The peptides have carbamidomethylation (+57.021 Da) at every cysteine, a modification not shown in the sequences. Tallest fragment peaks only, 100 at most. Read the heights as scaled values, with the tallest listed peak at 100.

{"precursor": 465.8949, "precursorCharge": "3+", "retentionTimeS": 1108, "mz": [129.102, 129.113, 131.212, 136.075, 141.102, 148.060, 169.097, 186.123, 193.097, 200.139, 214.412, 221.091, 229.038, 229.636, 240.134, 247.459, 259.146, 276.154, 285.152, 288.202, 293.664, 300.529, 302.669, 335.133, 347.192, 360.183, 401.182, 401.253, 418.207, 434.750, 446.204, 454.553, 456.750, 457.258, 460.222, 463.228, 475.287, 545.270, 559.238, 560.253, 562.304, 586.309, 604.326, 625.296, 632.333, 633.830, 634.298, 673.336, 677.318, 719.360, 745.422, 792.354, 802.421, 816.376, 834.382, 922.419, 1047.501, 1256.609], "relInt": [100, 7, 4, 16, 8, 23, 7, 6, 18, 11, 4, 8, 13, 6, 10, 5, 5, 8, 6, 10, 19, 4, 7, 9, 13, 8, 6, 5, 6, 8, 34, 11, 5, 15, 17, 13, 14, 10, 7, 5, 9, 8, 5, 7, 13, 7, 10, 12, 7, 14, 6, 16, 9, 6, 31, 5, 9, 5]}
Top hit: KGYNVN[Deamidated]DEKAKE, confident
Calculated monoisotopic mass: 1394.6678 Da | Precursor error: -3.5 ppm | Share of listed intensity explained: 55% | Bonds covered: 11 of 11 | Protein: Brain acid soluble protein 1 (BASP1, P80723) | Organism: Homo sapiens | Measured neutral mass: 1394.663 Da
Fragment matches: 136.075 (imm. Y); 148.060 (y1); 169.097 (b2-NH3); 186.123 (b2); 193.097 (int(GY-CO)); 200.139 (int(KA)); 221.091 (int(GY)); 229.636 (y4-NH3^2); 276.154 (y2); 293.664 (y5-H2O^2); 302.669 (y5^2); 335.133 (int(GYN)); 347.192 (y3); 360.183 (y6^2); 446.204 (b4-NH3); 460.222 (prec-NH3^3); 463.228 (b4); 475.287 (y4); 545.270 (b5-NH3); 562.304 (b5); 586.309 (y5-H2O); 604.326 (y5); 625.296 (y11-H2O^2); 634.298 (y11^2); 677.318 (b6); 719.360 (y6); 792.354 (b7); 816.376 (y7-H2O); 834.382 (y7); 1047.501 (y9)

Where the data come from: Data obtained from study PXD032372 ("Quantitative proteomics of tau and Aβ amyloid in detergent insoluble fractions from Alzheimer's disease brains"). The sample is from Homo sapiens. Sample details: material: frontal cortex; clinical group: Alzheimer's disease. Digestion was done with Lys-N. These are HCD spectra acquired on Orbitrap Eclipse.